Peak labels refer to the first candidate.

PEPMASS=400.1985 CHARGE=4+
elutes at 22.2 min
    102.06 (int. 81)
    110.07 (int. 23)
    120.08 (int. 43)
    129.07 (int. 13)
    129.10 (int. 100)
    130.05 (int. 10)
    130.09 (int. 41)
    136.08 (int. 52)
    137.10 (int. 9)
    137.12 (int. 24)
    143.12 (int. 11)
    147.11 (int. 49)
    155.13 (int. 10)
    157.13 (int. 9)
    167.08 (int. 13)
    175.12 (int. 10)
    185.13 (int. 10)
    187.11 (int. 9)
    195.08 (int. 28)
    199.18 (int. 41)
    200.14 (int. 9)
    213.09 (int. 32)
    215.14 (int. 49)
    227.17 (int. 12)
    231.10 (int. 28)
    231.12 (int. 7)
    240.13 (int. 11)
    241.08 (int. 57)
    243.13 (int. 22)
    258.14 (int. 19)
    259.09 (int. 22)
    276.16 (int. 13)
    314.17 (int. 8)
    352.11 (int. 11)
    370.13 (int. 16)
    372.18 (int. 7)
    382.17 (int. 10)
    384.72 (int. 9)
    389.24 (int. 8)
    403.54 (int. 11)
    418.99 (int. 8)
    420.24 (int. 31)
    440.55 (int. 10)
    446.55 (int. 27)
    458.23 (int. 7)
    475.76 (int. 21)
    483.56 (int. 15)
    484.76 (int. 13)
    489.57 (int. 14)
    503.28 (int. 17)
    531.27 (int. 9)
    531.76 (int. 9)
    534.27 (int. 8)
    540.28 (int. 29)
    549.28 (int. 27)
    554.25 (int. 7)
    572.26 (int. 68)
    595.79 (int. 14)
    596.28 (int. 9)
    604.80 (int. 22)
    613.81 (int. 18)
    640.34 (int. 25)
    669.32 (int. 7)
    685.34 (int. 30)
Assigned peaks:
* 147.11 = y1 +K
* 276.16 = y2 +E
* 389.24 = y3 +L
* 503.28 = y4 +N
* 640.34 = y5 +H
* 384.72 = y6++ +K
* 420.24 = y7++ +A
* 484.76 = y8++ +E
* 549.28 = y9++ +E
* 613.81 = y10++ +E
* 243.13 = b2 +LE
* 372.18 = b3 +E
* 129.10 = y1-H2O
* 130.09 = y1-NH3
* 258.14 = y2-H2O
* 475.76 = y8-H2O++
* 540.28 = y9-H2O++
* 604.80 = y10-H2O++
* 669.32 = y11-H2O++
* 215.14 = a2
* 458.23 = int(EEAK)
* 102.06 = Imm-E
* 110.07 = Imm-H
Top hit: LEEEEEAKHNLEK, high
Modifications: none | Elemental formula: C67H108N18O27 | Calculated mass: 1596.7631 Da | Bond coverage: 11 of 12 | From protein: Myosin-9 (MYH9, P35579) | Taxon: Homo sapiens | Precursor neutral mass: 1596.765 Da

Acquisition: The sample was sourced from Homo sapiens. Note that fragmentation was by HCD.